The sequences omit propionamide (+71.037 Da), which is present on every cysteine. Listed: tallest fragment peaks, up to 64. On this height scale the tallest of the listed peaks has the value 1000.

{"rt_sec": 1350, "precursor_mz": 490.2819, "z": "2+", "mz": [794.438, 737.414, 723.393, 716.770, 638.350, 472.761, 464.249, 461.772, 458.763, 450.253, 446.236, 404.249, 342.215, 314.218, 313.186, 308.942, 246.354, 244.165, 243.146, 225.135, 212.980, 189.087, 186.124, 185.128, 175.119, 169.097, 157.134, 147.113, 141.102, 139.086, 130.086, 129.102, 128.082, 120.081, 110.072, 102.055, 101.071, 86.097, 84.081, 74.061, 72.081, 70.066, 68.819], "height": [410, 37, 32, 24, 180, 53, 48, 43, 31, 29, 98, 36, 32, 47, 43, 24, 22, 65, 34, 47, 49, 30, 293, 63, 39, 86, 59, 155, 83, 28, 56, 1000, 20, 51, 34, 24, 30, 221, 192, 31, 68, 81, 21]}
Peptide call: GKGVFSSGLK
Certainty: 99%
Mass error: -0.6 ppm | Share of listed intensity explained: 74% | Backbone bonds with an ion: 6 of 9 | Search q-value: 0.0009 | Residues whose order the peaks leave open: F5-S6, S7-L9
Labelled peaks:
72.081: V immonium
84.081: K-NH3 immonium
86.097: L/I immonium
120.081: F immonium
129.102: y1-H2O
130.086: y1-NH3
147.113: y1
169.097: b2-NH3
186.124: b2
225.135: b3-H2O
243.146: b3
314.218: a4
342.215: b4
404.249: y4
461.772: y9++
638.350: y6
737.414: y7
794.438: y8

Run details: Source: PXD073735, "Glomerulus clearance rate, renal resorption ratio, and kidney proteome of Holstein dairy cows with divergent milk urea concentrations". This sample is of Bos taurus origin. The digesting enzyme was trypsin. Instrument | Q Exactive HF.